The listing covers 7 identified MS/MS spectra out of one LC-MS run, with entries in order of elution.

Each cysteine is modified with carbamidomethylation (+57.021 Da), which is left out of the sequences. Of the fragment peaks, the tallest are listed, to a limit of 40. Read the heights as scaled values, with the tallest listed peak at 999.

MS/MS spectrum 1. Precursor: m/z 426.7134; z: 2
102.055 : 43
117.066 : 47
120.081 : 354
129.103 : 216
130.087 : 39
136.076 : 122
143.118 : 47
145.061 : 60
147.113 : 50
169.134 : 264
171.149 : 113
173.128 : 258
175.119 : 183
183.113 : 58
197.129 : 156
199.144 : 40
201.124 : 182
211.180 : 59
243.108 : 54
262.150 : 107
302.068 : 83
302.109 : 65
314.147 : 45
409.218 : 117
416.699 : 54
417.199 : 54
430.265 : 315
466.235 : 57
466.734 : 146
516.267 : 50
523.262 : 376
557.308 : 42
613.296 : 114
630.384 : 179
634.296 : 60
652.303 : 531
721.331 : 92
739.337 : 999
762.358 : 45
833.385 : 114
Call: LSENFSR
Confidence in the match: 0.99
Lower-ranked matches: n/a
Modifications: none | Order not shown by the fragments: none
Annotated peaks: y1 = 175.12 | y2 = 262.15 | y3 = 409.22 | y4 = 523.26 | y5 = 652.30 | y6 = 739.34 | b2 = 201.12 | y5-H2O = 634.30 | y6-H2O = 721.33 | b2-H2O = 183.11 | a2 = 173.13 | imm. E = 102.06 | imm. F = 120.08

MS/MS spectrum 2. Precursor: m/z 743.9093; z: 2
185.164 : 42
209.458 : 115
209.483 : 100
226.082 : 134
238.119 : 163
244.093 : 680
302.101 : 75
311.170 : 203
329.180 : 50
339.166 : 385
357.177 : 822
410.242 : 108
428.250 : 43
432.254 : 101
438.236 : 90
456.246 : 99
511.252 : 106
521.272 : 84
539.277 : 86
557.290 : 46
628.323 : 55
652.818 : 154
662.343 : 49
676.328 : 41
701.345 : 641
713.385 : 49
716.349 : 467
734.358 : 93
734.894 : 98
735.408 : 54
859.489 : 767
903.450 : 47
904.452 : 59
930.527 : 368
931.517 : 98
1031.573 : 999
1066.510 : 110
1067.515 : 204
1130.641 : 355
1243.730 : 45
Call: ENLVTAPEGTSLKK
Confidence in the match: 0.90
Lower-ranked matches: n/a
Modifications: none | Order not shown by the fragments: E1-N2, P7-K14
Annotated peaks: y8 = 859.49 | y9 = 930.53 | y10 = 1031.57 | y11 = 1130.64 | y12 = 1243.73 | b2 = 244.09 | b3 = 357.18 | b4 = 456.25 | b5 = 557.29 | b2-H2O = 226.08 | b3-H2O = 339.17 | b4-H2O = 438.24 | b5-H2O = 539.28 | b13-NH3 2+ = 662.34 | a3 = 329.18 | a4 = 428.25

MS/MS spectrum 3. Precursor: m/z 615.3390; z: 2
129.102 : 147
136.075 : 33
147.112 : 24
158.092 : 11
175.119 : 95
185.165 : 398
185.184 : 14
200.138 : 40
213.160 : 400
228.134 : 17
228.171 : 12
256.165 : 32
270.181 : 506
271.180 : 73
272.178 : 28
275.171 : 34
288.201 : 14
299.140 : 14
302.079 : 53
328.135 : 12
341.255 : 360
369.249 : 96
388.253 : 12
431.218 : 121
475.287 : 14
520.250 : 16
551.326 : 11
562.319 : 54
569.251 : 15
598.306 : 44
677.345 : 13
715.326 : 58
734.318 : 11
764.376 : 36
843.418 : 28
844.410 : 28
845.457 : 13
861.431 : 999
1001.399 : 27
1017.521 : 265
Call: LVGVPSDSSLQK
Confidence in the match: 0.99
Lower-ranked matches: n/a
Modifications: none | Order not shown by the fragments: L1-V2
Annotated peaks: y1 = 147.11 | y2 = 275.17 | y3 = 388.25 | y4 = 475.29 | y5 = 562.32 | y6 = 677.35 | y7 = 764.38 | y8 = 861.43 | y8 2+ = 431.22 | y10 = 1017.52 | b2 = 213.16 | b3 = 270.18 | b4 = 369.25 | y1-H2O = 129.10 | y8-H2O = 843.42 | y8-NH3 = 844.41 | a2 = 185.17 | a4 = 341.26 | internal VGV = 256.17

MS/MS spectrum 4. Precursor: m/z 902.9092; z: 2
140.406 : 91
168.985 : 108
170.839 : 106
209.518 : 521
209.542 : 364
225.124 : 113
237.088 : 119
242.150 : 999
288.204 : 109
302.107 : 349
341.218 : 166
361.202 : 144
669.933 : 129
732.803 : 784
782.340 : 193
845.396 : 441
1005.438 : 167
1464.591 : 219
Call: LQVPGM[Oxidation]SACPNCGELR
Confidence in the match: 0.90
Lower-ranked matches: n/a
Modifications: oxidation on M6 | Order not shown by the fragments: L1-Q2, P4-A8, P10-E14, L15-R16
Annotated peaks: y2 = 288.20 | y7 = 845.40 | y8 = 1005.44 | y13 = 1464.59 | y13 2+ = 732.80 | y14 2+ = 782.34 | b2 = 242.15 | b3 = 341.22 | b2-NH3 = 225.12

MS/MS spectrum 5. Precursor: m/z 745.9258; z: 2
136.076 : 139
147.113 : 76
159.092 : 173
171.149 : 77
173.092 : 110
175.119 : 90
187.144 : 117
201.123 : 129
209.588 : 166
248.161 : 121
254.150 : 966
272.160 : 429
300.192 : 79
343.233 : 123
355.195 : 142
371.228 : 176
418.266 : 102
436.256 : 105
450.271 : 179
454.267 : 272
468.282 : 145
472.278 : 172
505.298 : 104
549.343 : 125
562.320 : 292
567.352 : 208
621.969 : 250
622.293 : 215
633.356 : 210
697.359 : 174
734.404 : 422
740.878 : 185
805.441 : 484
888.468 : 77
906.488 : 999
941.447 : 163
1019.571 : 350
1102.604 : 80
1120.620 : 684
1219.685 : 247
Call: ATVVTITATAGSGLTK
Confidence in the match: 0.99
Lower-ranked matches: n/a
Modifications: none | Order not shown by the fragments: A1-T2, G13-L14
Annotated peaks: y1 = 147.11 | y2 = 248.16 | y4 = 418.27 | y5 = 505.30 | y6 = 562.32 | y7 = 633.36 | y8 = 734.40 | y9 = 805.44 | y10 = 906.49 | y11 = 1019.57 | y12 = 1120.62 | y13 = 1219.69 | b2 = 173.09 | b3 = 272.16 | b4 = 371.23 | b5 = 472.28 | y3-H2O = 343.23 | y12-H2O = 1102.60 | b3-H2O = 254.15 | b5-H2O = 454.27 | b6-H2O = 567.35 | internal TV = 201.12 | internal TVV = 300.19

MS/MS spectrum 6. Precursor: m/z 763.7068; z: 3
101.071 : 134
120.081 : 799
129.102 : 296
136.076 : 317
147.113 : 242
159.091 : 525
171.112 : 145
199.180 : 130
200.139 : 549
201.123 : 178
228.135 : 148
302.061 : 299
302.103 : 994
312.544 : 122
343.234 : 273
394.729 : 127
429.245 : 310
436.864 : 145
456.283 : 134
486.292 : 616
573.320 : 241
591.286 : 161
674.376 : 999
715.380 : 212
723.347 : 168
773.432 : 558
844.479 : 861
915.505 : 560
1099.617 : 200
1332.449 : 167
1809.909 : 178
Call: KTYGSWSSDQSFAAVTSPELK
Confidence in the match: 0.90
Lower-ranked matches: n/a
Modifications: none | Order not shown by the fragments: K1-W6, S7-F12, P18-L20
Annotated peaks: y1 = 147.11 | y4 = 486.29 | y5 = 573.32 | y6 = 674.38 | y7 = 773.43 | y8 = 844.48 | y9 = 915.51 | b6 = 723.35 | y1-H2O = 129.10 | internal AV = 171.11 | internal VT = 201.12 | imm. Q = 101.07 | imm. F = 120.08 | imm. Y = 136.08 | imm. W = 159.09

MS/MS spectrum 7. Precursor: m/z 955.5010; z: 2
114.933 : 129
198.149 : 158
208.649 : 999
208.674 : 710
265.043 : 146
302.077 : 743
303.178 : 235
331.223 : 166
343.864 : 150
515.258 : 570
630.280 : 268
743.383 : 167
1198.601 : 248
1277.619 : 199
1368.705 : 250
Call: ALEEVVANDLIIDPDQR
Confidence in the match: 0.90
Lower-ranked matches: n/a
Modifications: none | Order not shown by the fragments: A1-V5, V6-A7, N8-I11, P14-D15, Q16-R17
Annotated peaks: y2 = 303.18 | y4 = 515.26 | y5 = 630.28 | y6 = 743.38 | y10 = 1198.60 | y12 = 1368.71

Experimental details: Sample conditions: organism: Liquorilactobacillus hordei; strain: TMW 1.1822; material: whole culture cells; treatment: none (single culture); time: 10 hour; medium: water kefir medium. Digested with trypsin. Instrument used: Q Exactive HF. Fragmentation used: HCD.